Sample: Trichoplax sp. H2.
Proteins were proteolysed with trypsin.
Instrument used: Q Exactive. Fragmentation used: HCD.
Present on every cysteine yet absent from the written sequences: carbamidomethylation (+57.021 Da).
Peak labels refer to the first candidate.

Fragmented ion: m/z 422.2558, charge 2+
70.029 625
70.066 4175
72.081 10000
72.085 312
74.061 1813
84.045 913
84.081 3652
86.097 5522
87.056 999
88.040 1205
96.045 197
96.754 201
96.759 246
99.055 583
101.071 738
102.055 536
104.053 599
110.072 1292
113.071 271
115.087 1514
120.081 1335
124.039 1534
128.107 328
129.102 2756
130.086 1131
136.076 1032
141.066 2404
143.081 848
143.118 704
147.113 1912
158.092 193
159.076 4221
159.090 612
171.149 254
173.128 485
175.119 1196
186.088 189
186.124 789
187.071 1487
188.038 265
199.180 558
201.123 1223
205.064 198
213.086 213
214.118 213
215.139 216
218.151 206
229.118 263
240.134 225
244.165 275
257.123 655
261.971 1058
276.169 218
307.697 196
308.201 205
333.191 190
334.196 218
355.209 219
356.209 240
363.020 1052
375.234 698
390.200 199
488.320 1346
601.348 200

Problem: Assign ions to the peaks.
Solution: y1 +R = 175.119, y2 +T = 276.169, y3 +V = 375.234, y4 +L = 488.320, b2 +AA = 143.081, b3 +N = 257.123, y1-NH3 = 158.092, a2 = 115.087, V immonium = 72.081, T immonium = 74.061, L/I immonium = 86.097, N immonium = 87.056

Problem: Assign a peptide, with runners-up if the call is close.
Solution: AANVLVTR
Confidence: 98%

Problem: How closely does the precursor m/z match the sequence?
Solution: m/z calculated: 422.2560. Resulting error: -0.4 ppm.

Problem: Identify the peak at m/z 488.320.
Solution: Peak m/z 488.320 -> y4: the last 4 residues (LVTR), charge 1+.

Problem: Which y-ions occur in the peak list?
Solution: y1, y2, y3 and y4.